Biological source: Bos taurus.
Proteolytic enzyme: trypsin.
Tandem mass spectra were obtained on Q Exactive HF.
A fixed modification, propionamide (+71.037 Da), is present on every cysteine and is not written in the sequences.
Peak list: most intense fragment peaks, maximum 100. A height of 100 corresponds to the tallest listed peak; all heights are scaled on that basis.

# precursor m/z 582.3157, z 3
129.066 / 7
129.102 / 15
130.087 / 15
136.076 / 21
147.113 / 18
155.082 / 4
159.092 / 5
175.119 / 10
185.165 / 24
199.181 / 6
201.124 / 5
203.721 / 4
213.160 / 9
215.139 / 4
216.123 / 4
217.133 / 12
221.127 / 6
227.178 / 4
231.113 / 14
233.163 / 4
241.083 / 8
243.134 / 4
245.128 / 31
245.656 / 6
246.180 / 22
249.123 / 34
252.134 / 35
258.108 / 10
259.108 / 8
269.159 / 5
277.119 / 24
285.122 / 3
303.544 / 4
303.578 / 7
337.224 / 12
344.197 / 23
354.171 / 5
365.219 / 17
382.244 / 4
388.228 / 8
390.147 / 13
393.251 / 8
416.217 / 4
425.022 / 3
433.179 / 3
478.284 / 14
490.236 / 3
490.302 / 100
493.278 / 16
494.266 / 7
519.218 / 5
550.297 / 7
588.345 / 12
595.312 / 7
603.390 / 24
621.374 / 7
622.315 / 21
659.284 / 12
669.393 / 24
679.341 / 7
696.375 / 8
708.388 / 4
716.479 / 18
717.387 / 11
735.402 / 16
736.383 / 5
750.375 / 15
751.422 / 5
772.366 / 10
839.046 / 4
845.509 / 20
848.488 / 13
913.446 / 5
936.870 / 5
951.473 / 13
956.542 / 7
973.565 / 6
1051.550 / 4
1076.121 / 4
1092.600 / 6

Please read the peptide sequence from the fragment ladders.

For precursor m/z 582.3157 and charge 3+: neutral mass 1743.925 Da.

The y ions, taken from the C-terminus, build up from water plus a proton (19.018):
y1 147.113: +128.095 = K
y2 246.180: +99.067 = V
y3 393.251: +147.071 = F
y4 490.302: +97.051 = P
y5 603.390: +113.088 = L/I
y6 716.479: +113.089 = L/I
y7 845.509: +129.030 = E
y8 973.565: +128.056 = Q
Intact peptide (MH+) less the final y ion: 771.37 = a gap (residues unknown)

b series read N-terminus first; origin at a proton (1.007):
b2 277.119: +276.112 = maybe E + F; order not shown
b(n) 659.284: +382.165 = a gap (residues unknown)
b(n) 772.366: +113.082 = L/I

Reading, N- to C-terminus: (276.112 Da)(382.165 Da)LQELLPFVK (unresolved stretches are given as masses). Any L could be I.

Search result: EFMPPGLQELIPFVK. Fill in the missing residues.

Gap 276.112 -> EF (276.111)
Gap 382.165 -> MPPG (382.167)
Total: 1743.927 Da calculated, 1743.925 Da from the precursor.

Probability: 99%
Interpreted peaks: 129.102 y1-H2O; 130.087 y1-NH3; 147.113 y1; 155.082 internal PG; 215.139 internal EL-CO; 217.133 internal PF-CO; 243.134 internal EL; 245.128 internal PF; 245.656 y4^2+; 246.180 y2; 249.123 a2; 252.134 internal PPG; 258.108 internal QE; 259.108 b2-H2O; 277.119 b2; 344.197 internal PFV; 365.219 internal PPGL; 390.147 b3-H2O; 393.251 y3; 478.284 y8-H2O^2+; 490.302 y4; 493.278 internal PPGLQ; 603.390 y5; 622.315 internal PPGLQE; 659.284 b6; 669.393 y12^2+; 716.479 y6; 772.366 b7; 845.509 y7; 956.542 y8-NH3; 973.565 y8
Apparently also in the isolation window: TFVQEDIYAEFVER (3+, m/z 582.62): 175.119 y1; 550.297 y4; 679.341 y5; 750.375 y6; 913.446 y7